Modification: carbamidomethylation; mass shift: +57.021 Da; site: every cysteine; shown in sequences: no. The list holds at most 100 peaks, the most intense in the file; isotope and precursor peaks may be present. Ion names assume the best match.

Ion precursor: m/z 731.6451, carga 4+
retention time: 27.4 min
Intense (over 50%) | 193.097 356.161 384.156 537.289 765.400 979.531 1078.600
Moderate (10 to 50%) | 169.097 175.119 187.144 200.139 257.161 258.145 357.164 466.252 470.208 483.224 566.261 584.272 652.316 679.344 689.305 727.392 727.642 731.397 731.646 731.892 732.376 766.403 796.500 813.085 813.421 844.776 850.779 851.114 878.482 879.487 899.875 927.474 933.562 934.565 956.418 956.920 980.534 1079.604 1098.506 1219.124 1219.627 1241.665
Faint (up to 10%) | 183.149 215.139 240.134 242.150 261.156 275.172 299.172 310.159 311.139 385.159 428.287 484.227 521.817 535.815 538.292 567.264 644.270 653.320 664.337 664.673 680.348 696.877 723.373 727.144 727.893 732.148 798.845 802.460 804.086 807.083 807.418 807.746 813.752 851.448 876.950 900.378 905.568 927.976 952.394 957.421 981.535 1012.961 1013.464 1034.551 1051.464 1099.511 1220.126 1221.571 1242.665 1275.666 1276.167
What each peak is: 275.172 y2+; 876.950 y15++; 927.474 y16++; 664.337 y17+++; 215.139 b2+; 796.500 b8+; 933.562 b9+; 535.815 b10++; 1219.124 b22++; 813.085 b22+++; 1275.666 b23++; 850.779 b23+++; 257.161 y2-H2O+; 258.145 y2-NH3+; 187.144 a2+; 905.568 a9+; 727.144 parent-H2O++++; 727.392 parent-NH3++++; 731.646 parent++++; 664.673 y17+++ isotope; 727.642 parent-NH3++++ isotope; 727.893 parent-NH3++++ 2nd isotope; 731.892 parent++++ isotope; 732.148 parent++++ 2nd isotope; 813.421 b22+++ isotope; 813.752 b22+++ 2nd isotope; 851.114 b23+++ isotope; 851.448 b23+++ 2nd isotope; 927.976 y16++ isotope; 934.565 b9+ isotope; 1219.627 b22++ isotope; 1220.126 b22++ 2nd isotope; 1276.167 b23++ isotope
Putative peptide: TLLARAVAHHTECTFIRVSGSELVQK
How sure: 0.90
Modified residues: only the fixed ones | Molecular formula: C127H211N39O38S | Error: +0.5 ppm | Cleavages seen: 8 of 25 | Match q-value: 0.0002 | Order not fixed by the main ion series: T1-L2, L3-A8, E12-E22, Q25-K26

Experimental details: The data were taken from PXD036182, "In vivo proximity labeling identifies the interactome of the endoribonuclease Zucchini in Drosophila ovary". The sample comes from Drosophila melanogaster. The sample: material: ovary; genotype: transgenic Zucchini-TurboID; treatment: bait: Zucchini-TurboID; extract: streptavidin-enriched biotinylated peptides. enzyme=trypsin. How were the spectra acquired? On Orbitrap Eclipse, using HCD.